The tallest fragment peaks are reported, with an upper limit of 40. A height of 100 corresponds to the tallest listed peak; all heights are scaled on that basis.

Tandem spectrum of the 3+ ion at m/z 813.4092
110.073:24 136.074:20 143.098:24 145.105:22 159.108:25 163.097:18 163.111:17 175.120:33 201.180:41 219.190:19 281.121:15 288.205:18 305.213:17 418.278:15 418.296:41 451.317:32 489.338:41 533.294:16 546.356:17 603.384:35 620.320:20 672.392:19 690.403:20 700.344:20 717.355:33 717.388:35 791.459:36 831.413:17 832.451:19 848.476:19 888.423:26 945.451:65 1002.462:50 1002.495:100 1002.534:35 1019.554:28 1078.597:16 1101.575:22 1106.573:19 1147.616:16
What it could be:
1. (itraq8)-LAGGSTGGNSSGSVGGGGGPSNMLR [confident, 99%]
Mods: an iTRAQ 8-plex tag on the N-terminus; Formula: C90[13C]7H164N33[15N]O37S; Theoretical neutral mass: 2437.1923 Da; Share of listed intensity explained: 54%; Backbone bonds with an ion: 17 of 24; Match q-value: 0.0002; Protein: MLO-like protein (MLO, A0A444Y7V0); Location: 565-589; Measured neutral mass: 2437.206 Da; Residues whose order the peaks leave open: G8-N9, S11-V14, G18-P20, N22-M23
Ions assigned:
y1	175.120
y2	288.205
y4	533.294
y5	620.320
y8	831.413
y9	888.423
y10	945.451
y11	1002.462
b1	418.296
b2	489.338
b3	546.356
b4	603.384
b5	690.403
b6	791.459
b7	848.476
b9	1019.554
b10	1106.573
y6-NH3	700.344
b5-H2O	672.392
b9-NH3	1002.534
cleaved tag	305.213

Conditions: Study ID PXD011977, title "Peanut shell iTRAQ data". In terms of species, the sample is from Arachis hypogaea. Conditions of this sample: run type: fraction series; material: shell; extract: high-pH reversed-phase peptide fraction; itraq channels: mixed treatment conditions. Peptides were produced with trypsin as the protease. Measurements were performed with TripleTOF 5600 as the instrument.